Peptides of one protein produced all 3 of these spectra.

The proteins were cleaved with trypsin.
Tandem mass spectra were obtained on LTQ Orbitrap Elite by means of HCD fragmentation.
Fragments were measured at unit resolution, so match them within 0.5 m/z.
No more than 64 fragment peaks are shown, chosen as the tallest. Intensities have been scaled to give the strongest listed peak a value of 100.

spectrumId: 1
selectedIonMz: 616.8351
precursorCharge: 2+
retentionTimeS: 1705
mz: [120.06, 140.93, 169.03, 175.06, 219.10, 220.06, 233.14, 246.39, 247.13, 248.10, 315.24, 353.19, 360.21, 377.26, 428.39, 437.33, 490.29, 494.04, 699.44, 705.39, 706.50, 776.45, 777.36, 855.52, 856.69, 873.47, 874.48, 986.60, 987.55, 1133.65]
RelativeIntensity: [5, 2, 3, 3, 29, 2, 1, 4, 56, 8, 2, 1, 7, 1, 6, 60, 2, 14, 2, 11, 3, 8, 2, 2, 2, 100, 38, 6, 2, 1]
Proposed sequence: VFIPASQISDR (very strong, 99%)
Fragment ions: 175.06 (y1), 377.26 (y3), 490.29 (y4), 705.39 (y6), 776.45 (y7), 873.47 (y8), 437.33 (y8^2), 986.60 (y9), 494.04 (y9^2), 1133.65 (y10), 247.13 (b2), 855.52 (y8-H2O), 428.39 (y8-H2O^2), 219.10 (a2), 120.06 (imm. F), 706.50 (y6 M+1), 777.36 (y7 M+1), 874.48 (y8 M+1), 987.55 (y9 M+1)

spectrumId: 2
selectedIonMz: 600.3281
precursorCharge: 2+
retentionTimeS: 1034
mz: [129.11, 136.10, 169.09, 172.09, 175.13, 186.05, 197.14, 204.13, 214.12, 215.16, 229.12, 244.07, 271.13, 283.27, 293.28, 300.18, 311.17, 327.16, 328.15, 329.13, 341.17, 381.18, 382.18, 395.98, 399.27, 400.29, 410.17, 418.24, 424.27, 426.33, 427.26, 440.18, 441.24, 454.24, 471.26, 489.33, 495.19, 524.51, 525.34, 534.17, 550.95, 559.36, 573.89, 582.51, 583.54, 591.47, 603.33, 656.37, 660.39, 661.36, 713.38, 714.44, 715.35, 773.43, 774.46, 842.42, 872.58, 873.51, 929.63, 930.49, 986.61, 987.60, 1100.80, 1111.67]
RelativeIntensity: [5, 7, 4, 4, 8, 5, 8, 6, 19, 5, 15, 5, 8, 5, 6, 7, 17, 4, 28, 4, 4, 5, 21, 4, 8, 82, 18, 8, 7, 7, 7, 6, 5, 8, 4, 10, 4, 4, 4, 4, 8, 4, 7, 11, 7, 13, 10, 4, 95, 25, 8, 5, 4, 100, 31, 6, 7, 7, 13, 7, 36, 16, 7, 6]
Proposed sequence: VNGGVIGNASGVR (very strong, 99%)
Fragment ions: 175.13 (y1), 418.24 (y4), 489.33 (y5), 603.33 (y6), 660.39 (y7), 773.43 (y8), 872.58 (y9), 929.63 (y10), 986.61 (y11), 550.95 (y12^2), 214.12 (b2), 271.13 (b3), 328.15 (b4), 427.26 (b5), 400.29 (y4-H2O), 471.26 (y5-H2O), 197.14 (b2-NH3), 311.17 (b4-NH3), 410.17 (b5-NH3), 186.05 (a2), 300.18 (a4), 399.27 (a5), 591.47 (parent-H2O^2), 661.36 (y7 M+1), 774.46 (y8 M+1), 930.49 (y10 M+1), 987.60 (y11 M+1)

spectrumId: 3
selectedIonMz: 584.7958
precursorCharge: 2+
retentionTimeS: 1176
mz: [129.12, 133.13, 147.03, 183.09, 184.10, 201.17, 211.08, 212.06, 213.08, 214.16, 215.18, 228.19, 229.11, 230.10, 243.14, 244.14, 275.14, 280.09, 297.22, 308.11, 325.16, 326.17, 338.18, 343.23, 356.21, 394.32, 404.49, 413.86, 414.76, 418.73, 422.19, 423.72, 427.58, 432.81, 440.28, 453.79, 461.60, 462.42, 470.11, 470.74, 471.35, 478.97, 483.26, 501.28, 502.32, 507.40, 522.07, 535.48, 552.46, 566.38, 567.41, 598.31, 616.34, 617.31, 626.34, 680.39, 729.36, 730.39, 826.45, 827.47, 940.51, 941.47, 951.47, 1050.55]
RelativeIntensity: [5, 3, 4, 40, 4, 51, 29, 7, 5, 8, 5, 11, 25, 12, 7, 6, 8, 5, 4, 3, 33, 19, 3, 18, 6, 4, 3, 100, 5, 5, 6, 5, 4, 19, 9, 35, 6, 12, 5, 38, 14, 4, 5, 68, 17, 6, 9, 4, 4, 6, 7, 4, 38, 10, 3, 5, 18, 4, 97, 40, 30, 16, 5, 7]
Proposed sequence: EVNPIDPEGAK (very strong, 99%)
Fragment ions: 147.03 (y1), 275.14 (y3), 501.28 (y5), 616.34 (y6), 729.36 (y7), 826.45 (y8), 413.86 (y8^2), 940.51 (y9), 470.74 (y9^2), 229.11 (b2), 343.23 (b3), 440.28 (b4), 951.47 (b9), 129.12 (y1-H2O), 483.26 (y5-H2O), 598.31 (y6-H2O), 211.08 (b2-H2O), 325.16 (b3-H2O), 422.19 (b4-H2O), 201.17 (a2), 502.32 (y5 M+1), 617.31 (y6 M+1), 730.39 (y7 M+1), 827.47 (y8 M+1), 941.47 (y9 M+1)

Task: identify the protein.
4-hydroxy-3-methylbut-2-enyl diphosphate reductase (ispH, B8I2T6, Ruminiclostridium cellulolyticum).

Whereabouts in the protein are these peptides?
VNGGVIGNASGVR (400-412), VFIPASQISDR (413-423), EVNPIDPEGAK (631-641).

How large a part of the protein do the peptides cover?
The covered part amounts to 35 of 672 residues (5%).